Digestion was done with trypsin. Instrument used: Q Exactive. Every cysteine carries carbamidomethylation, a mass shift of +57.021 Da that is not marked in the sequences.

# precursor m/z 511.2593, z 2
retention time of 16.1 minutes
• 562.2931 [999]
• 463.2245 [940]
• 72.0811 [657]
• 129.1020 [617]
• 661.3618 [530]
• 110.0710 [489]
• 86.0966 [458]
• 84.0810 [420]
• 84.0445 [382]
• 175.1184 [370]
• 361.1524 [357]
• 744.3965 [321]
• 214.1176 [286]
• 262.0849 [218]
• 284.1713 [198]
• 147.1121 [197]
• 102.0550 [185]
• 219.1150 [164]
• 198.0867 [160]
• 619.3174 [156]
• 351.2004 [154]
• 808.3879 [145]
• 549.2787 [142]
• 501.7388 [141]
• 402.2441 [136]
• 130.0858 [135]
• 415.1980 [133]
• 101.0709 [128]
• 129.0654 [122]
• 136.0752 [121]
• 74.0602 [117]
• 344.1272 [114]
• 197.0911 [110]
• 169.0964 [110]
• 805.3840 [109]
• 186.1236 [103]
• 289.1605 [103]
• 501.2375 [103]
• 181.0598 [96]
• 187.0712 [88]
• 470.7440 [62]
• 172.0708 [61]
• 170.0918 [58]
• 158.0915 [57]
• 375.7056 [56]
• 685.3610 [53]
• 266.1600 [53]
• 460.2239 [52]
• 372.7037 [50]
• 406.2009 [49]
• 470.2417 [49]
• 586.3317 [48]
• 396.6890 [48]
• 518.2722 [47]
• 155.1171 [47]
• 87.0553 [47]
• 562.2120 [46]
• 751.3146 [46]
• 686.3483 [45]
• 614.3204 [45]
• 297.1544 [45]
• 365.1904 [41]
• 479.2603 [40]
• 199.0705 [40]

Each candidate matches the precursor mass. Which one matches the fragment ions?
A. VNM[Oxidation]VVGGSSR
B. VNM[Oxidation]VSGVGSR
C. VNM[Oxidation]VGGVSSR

A

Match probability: 99%
Fragment matches: 72.0811 (immonium V), 87.0553 (immonium N), 158.0915 (y(1)-NH3), 175.1184 (y(1)), 186.1236 (a(2)), 197.0911 (b(2)-NH3), 214.1176 (b(2)), 262.0849 (int NM[Oxidation]), 297.1544 (b(3)-CH4SO), 344.1272 (b(3)-NH3), 361.1524 (b(3)), 406.2009 (y(4)), 460.2239 (b(4)), 463.2245 (y(5)), 479.2603 (p-CH4SO^2+), 562.2931 (y(6)), 661.3618 (y(7)), 744.3965 (y(8)-CH4SO), 808.3879 (y(8))